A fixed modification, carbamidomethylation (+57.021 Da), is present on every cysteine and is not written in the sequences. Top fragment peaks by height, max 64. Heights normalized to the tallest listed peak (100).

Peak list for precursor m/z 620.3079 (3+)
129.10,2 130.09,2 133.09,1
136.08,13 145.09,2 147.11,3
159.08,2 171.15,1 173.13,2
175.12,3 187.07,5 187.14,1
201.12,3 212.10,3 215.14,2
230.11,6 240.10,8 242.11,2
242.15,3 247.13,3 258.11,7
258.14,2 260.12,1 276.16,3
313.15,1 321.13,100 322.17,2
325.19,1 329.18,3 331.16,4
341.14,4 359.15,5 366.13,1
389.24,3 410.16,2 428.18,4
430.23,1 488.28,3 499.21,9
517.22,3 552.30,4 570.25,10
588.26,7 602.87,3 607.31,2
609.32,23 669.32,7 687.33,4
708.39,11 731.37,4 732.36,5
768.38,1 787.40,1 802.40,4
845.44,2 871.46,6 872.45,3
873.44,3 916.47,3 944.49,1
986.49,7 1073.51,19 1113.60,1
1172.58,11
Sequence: AS[Formyl]ATSAAVVSDYVGYLEK, 0.40 / [Formyl]-ASATSAAVVSDYVGYLEK, 0.30 / ASAT[Formyl]SAAVVSDYVGYLEK, 0.05 / ASATS[Formyl]AAVVSDYVGYLEK, 0.05
Fragment ions, taking the likeliest candidate: [(609.32, "y5+"), (1073.51, "y9+"), (136.08, "Imm-Y"), (1172.58, "y10+"), (708.39, "y6+"), (570.25, "b7-H2O+"), (499.21, "b6-H2O+"), (240.10, "b3-H2O+"), (258.11, "b3+"), (588.26, "b7+"), (669.32, "b8-H2O+"), (986.49, "y8+"), (230.11, "a3+"), (871.46, "y7+"), (187.07, "b2+"), (359.15, "b4+"), (341.14, "b4-H2O+"), (552.30, "y4+"), (687.33, "b8+"), (428.18, "b5-H2O+"), (331.16, "a4+"), (517.22, "b6+"), (329.18, "int. SAAV"), (389.24, "y3+"), (147.11, "y1+"), (276.16, "y2+"), (873.44, "b10+"), (242.15, "int. AAV"), (242.11, "int. ATS-H2O"), (129.10, "y1-H2O+"), (845.44, "a10+"), (159.08, "a2+"), (130.09, "y1-NH3+"), (258.14, "y2-H2O+"), (768.38, "b9-H2O+"), (260.12, "int. ATS"), (366.13, "int. SDY")]

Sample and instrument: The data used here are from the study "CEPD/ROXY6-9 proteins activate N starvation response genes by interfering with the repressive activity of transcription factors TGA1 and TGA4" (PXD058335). Sample source (organism): Arabidopsis thaliana. Sample conditions: strain: Col-0; material: root; treatment: biotin 150 µM, 1 h; extract: streptavidin pull-down of biotinylated proteins. Peptides were produced with trypsin as the protease. Spectrometer: Q Exactive HF. The software merged each recognised isotope cluster into one peak at charge 1.